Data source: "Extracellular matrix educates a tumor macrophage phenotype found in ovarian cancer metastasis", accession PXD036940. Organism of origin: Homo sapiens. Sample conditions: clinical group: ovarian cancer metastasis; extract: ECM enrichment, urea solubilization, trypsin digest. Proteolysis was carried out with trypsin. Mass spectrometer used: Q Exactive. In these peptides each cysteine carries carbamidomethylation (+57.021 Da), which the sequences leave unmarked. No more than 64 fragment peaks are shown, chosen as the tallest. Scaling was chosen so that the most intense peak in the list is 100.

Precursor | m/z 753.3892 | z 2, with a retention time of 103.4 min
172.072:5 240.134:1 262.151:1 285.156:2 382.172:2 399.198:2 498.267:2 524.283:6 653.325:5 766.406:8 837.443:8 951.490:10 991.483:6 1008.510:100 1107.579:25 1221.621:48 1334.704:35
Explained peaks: 262.151 -> y2 +SR; 524.283 -> y4 +YV; 653.325 -> y5 +E; 766.406 -> y6 +L; 837.443 -> y7 +A; 951.490 -> y8 +N; 1008.510 -> y9 +G; 1107.579 -> y10 +V; 1221.621 -> y11 +N; 1334.704 -> y12 +I; 172.072 -> b1 +[Carbamyl]-Q; 285.156 -> b2 +I; 399.198 -> b3 +N; 498.267 -> b4 +V; 991.483 -> y9-NH3; 382.172 -> b3-NH3
Potential peptides: {"[Carbamyl]-QINVGNALEYVSR": 0.80}